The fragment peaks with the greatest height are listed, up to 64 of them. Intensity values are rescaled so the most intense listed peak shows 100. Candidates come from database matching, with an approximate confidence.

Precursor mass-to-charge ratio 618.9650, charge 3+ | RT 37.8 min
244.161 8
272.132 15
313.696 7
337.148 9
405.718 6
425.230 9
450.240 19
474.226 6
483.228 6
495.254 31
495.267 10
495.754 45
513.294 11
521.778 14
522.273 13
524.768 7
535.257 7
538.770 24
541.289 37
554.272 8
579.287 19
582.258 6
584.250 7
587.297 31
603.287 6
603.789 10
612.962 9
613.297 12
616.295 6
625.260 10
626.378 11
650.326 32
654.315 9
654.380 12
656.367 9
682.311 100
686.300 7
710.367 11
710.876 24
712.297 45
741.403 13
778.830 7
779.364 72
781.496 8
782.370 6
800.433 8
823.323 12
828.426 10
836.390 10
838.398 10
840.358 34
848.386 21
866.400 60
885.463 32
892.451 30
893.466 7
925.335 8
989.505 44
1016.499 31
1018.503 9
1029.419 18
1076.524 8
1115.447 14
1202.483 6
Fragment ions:
- y3 +FQR, 450.24
- y4 +E, 579.29
- y5 +A, 650.33
- y7 +LE, 892.45
- y8 +P, 989.51
- y8^2+, 495.25
- y10^2+ +PS, 587.30
- b2 +RD, 272.13
- b6, 682.31
- b7 +P, 779.36
- b8 +S, 866.40
- b10 +PL, 1076.52
- b10^2+, 538.77
- b11^2+ +E, 603.29
- b5-H2O, 535.26
- b8-H2O, 848.39
- a6, 654.32
- a8, 838.40
- p-H2O^3+, 612.96
- p-NH3^3+, 613.30
Leading candidate: RDPPSEPSPLEAEFQR
Confidence: firm, 99%
Modified residues: none | Monoisotopic mass: 1853.8908 Da | Error: -9.5 ppm | Bonds covered: 9 of 15 | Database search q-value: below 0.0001 | Protein match: Receptor-type tyrosine-protein phosphatase C (PTPRC, P08575) | Organism: Homo sapiens | Measured neutral mass: 1853.873 Da
Looks chimeric with: GRPMVISSGMQSMDTMK [z=3] - b5 541.29, y6 712.30, b7 741.40, y7 840.36, b9 885.46, b10 1016.50, y10 1115.45, y11 1202.48

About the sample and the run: The sample is from Homo sapiens. Conditions of this sample: material: esophagogastric junction tissue. Digestion protease: trypsin. The measurements were made on autoflex.